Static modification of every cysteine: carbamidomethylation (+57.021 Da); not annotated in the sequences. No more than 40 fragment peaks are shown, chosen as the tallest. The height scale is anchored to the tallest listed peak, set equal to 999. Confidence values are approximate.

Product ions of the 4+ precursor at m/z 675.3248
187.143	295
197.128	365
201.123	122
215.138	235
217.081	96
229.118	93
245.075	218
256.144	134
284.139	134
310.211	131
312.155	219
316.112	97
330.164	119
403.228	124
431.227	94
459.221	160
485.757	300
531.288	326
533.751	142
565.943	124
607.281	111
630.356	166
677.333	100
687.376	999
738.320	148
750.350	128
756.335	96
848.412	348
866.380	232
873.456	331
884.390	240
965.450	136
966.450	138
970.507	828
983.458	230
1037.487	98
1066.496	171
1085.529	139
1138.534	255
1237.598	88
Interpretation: EAISHSMQVTLDEATDPWGVQVER
Probability correct: 90%
Modifications: none
Chemical formula: C115H180N32O41S
Precursor mass error: -0.1 ppm
Bond coverage: 11 of 23
Observed mass: 2697.270 Da
Residues the ladder does not order: E1-S6, T10-T15, V22-R24
Fragment annotation: {"187.143": "internal-TL-CO", "197.128": "internal-TL-H2O", "201.123": "internal-IS", "215.138": "internal-TL", "217.081": "internal-TD", "229.118": "internal-LD", "245.075": "internal-DE", "256.144": "internal-PW-CO", "284.139": "internal-PW", "312.155": "internal-TLD-H2O", "316.112": "internal-DEA", "330.164": "internal-TLD", "403.228": "y3", "485.757": "y8 2+", "531.288": "y4", "533.751": "b10-H2O 2+", "607.281": "b6-H2O", "630.356": "y5", "687.376": "y6", "738.320": "b7-H2O", "756.335": "b7", "866.380": "b8-H2O", "873.456": "y7", "884.390": "b8", "965.450": "b9-H2O", "966.450": "b9-H2O M+1", "970.507": "y8", "983.458": "b9", "1037.487": "y18 2+", "1066.496": "b10-H2O", "1085.529": "y9"}

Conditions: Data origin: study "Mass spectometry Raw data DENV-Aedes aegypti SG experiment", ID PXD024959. The study's record names Aedes aegypti and Dengue virus. Proteolysis was carried out with trypsin.